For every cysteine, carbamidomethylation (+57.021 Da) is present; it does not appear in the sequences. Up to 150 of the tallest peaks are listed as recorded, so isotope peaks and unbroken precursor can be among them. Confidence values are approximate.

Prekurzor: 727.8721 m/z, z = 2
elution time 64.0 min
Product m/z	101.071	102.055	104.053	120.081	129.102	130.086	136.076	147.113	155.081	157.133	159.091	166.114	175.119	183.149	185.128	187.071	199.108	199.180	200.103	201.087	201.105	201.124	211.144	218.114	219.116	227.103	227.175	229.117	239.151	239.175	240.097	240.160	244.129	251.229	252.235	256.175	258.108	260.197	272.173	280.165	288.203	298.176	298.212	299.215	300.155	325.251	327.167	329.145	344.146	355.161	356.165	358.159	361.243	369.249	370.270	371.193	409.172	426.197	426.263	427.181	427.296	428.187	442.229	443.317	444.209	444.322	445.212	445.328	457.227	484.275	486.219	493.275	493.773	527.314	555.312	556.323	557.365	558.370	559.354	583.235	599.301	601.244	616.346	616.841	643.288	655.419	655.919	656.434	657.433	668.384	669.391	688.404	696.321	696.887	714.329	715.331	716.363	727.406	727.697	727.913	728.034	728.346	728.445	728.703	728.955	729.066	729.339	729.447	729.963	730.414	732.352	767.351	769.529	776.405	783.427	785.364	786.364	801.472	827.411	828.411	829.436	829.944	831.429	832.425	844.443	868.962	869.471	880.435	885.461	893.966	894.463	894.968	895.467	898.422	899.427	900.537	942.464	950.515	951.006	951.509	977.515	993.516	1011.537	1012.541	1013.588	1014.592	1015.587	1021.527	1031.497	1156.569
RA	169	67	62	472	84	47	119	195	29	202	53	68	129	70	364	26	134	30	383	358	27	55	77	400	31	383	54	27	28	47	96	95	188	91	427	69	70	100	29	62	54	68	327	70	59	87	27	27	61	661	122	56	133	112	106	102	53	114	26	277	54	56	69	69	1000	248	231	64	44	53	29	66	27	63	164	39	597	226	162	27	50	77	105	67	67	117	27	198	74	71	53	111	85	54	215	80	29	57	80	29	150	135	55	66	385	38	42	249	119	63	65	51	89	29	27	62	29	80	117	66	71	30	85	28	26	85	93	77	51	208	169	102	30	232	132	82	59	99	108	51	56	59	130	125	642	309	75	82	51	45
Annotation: 101.071 is imm. Q | 102.055 is imm. E | 157.133 is a2 | 185.128 is b2 | 200.103 is y2-18 | 201.087 is y2-17 | 201.105 is y2-18 M+1 | 218.114 is y2 | 219.116 is y2 M+1 | 240.097 is AGE-18 internal | 258.108 is AGE internal | 298.212 is b3 | 299.215 is b3 M+1 | 300.155 is GEL internal | 329.145 is y3-18 | 344.146 is LDD internal | 355.161 is PEQ internal | 356.165 is PEQ internal M+1 | 358.159 is ELD internal | 369.249 is b4 | 371.193 is LAGE internal | 426.197 is y4-18 | 427.181 is y4-17 | 428.187 is y4-17 M+1 | 444.209 is y4 | 445.212 is y4 M+1 | 457.227 is LDDL internal | 555.312 is b6 | 783.427 is b8 | 880.435 is b9-18 | 993.516 is b10-18 | 1011.537 is b10 | 1012.541 is b10 M+1
Interpretation: AILAGELDDLPEQA 90%
Share of listed intensity explained: 33%
Bond coverage: 7 of 13
Cleavage: one end was not made by the enzyme
Stretches of unproven order: A1-I2, G5-E6, L7-D8, D9-L10, P11-E12, Q13-A14

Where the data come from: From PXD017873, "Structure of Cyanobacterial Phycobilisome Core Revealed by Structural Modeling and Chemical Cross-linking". The biological material was derived from Synechocystis sp. PCC 6803 substr. GT-S. Recorded for this sample: treatment: BS3 chemical cross-linking. Cleavage enzyme: trypsin. MS/MS acquired on Q Exactive HF.